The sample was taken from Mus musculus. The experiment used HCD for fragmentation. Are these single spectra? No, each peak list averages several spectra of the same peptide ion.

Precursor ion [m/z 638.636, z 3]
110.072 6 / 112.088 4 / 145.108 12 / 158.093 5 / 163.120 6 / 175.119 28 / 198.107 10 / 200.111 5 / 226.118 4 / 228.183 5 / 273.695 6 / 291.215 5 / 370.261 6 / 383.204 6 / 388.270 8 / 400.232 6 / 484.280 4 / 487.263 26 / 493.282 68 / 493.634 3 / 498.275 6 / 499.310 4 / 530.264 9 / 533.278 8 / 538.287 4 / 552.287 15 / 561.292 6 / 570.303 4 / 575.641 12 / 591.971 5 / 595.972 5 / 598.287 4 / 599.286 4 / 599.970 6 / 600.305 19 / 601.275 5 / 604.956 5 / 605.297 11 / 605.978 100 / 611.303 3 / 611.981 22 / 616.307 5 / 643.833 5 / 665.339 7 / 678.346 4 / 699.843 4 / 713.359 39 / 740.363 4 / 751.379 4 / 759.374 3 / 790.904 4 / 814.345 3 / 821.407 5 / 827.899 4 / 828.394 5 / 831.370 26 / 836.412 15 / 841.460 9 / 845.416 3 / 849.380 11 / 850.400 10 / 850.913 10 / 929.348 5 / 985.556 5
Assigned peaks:
  175.119 y1
  400.232 y3
  487.263 y4
  616.307 y5
  713.359 y6
  985.556 y7
  493.282 y7 2+
  643.833 y9 2+
  929.348 b5
  601.275 b6 2+
  158.093 y1-NH3
  383.204 y3-NH3
  484.280 y7-H2O 2+
  678.346 y10-H3PO4 2+
  530.264 b3-H3PO4
  831.370 b5-H3PO4
  552.287 b6-H3PO4 2+
  665.339 b8-H3PO4 2+
  821.407 b11-H3PO4 2+
  605.978 precursor-H3PO4 3+
  226.118 int(PQ)
  370.261 int(K[+144.1021]P)
  112.088 R-NH3 immonium
  145.108 whole tag
Match: [+144.1021]-RC[+57.0215]S[+79.9663]WDK[+144.1021]PESPQR, very high, 99%
Mods: an iTRAQ 4-plex tag on the N-terminus, carbamidomethylation on C2, phosphorylation on S3 and an iTRAQ 4-plex tag on K6; Molecular formula: C72[13C]6H125N24[15N]2O26PS; Protein's organism: Mus musculus